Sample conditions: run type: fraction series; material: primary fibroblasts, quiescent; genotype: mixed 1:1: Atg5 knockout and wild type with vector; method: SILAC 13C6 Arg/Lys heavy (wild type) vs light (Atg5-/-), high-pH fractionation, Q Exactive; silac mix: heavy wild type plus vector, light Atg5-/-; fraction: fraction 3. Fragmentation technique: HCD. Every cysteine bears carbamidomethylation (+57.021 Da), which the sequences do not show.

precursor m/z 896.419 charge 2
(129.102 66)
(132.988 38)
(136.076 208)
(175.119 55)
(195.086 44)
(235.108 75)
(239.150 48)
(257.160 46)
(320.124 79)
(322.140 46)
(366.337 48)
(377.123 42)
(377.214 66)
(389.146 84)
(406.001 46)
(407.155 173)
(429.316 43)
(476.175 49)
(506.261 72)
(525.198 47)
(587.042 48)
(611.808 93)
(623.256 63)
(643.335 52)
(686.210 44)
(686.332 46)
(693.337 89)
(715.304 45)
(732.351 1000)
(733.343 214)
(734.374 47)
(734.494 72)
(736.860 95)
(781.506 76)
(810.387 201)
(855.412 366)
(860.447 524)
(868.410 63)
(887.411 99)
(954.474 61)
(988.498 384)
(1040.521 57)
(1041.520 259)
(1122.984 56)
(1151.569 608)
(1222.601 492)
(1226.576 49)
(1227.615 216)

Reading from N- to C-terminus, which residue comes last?
That is arginine (R).

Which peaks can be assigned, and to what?
175.119 = y1 +R, 377.214 = y3 +TT, 506.261 = y4 +E, 732.351 = y6 +PE, 860.447 = y7 +K, 988.498 = y8 +Q, 1151.569 = y9 +Y, 1222.601 = y10 +A, 611.808 = y10++, 693.337 = y11++ +Y, 736.860 = y12++ +S, 810.387 = y13++ +F, 320.124 = b3 +GDF, 407.155 = b4 +S, 389.146 = b4-H2O, 887.411 = precursor-H2O++, 235.108 = internal FS, 257.160 = internal QK, 322.140 = internal SYA, 136.076 = imm(Y)

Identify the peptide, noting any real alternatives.
#1 GDFSYAYQKPEETTR (prob. 90%)